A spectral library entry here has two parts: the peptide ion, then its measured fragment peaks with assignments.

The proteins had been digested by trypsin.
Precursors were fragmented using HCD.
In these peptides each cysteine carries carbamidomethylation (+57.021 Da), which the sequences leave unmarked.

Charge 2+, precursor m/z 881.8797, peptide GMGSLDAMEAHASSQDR
136.076	18
138.055	14
145.061	10 "GS internal"
156.077	14
161.075	19 "a2"
171.076	9
173.129	9
175.120	44 "y1"
189.070	23 "b2"
237.136	10
246.091	8 "b3"
258.148	9 "GSL internal"
303.147	9
315.115	11 "b4-H2O"
333.123	16 "b4"
334.049	9
373.176	11
374.173	8
383.176	11
400.688	14
401.185	16 "y3-NH3"
418.211	19 "y3"
484.222	10
543.228	12 "b6-H2O"
592.269	53 "y5"
601.768	31 "y11²⁺"
614.261	11 "b7-H2O"
620.283	18
659.782	15
663.309	87 "y6"
787.844	17 "y15²⁺"
788.355	22
800.365	100 "y7"
871.404	85 "y8"
983.437	19
1000.445	77 "y9"
1131.487	57 "y10"
1202.518	50 "y11"
1317.546	77 "y12"
1431.658	16
Conf.: 0.99